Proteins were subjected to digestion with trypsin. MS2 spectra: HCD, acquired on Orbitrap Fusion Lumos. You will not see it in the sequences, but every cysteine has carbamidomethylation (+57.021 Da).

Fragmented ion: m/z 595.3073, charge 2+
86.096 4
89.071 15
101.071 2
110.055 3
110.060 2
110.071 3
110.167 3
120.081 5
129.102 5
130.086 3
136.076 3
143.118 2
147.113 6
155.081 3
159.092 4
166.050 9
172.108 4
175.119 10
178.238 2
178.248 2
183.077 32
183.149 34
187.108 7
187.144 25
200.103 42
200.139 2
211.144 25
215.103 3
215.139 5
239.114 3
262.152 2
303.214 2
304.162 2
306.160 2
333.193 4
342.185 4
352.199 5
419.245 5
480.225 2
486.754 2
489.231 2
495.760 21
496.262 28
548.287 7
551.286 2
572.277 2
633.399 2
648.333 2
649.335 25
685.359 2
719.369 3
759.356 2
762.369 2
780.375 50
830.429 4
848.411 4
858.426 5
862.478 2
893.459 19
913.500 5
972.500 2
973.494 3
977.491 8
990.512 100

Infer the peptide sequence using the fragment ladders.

For the precursor at m/z 595.3073 in charge state 2+, the neutral mass is 1188.600 Da.

y series, C-terminal residue first, counted from water plus a proton (19.018):
y1 175.119: +156.101 = R
y2 306.160: +131.041 = M
y3 419.245: +113.085 = L/I
y4 548.287: +129.042 = E
y5 649.335: +101.048 = T
y6 780.375: +131.040 = M
y7 893.459: +113.084 = L/I
y8 990.512: +97.053 = P
Step from the final y ion to the whole peptide (MH+): 199.10 = a gap consistent with A + Q

Partial sequence: [gap 199.10]PLMTELMR. L is written for L/I.

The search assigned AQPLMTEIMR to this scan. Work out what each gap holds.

AQ accounts for the 199.10 gap (calc. 199.096).
Total: 1188.600 Da calculated, 1188.600 Da from the precursor.

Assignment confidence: 0.99
Explained peaks: imm L/I (86.096) | imm Q (101.071) | a2 (172.108) | y1 (175.119) | b2-NH3 (183.077) | internal-PL-CO (183.149) | b2 (200.103) | internal-PL (211.144) | y2 (306.160) | internal-PLM (342.185) | y3 (419.245) | y8-H2O++ (486.754) | y8++ (495.760) | y4 (548.287) | internal-PLMTE (572.277) | y5 (649.335) | internal-PLMTEI (685.359) | y6-H2O (762.369) | y6 (780.375) | y7 (893.459) | y8-H2O (972.500) | y8-NH3 (973.494) | y8 (990.512)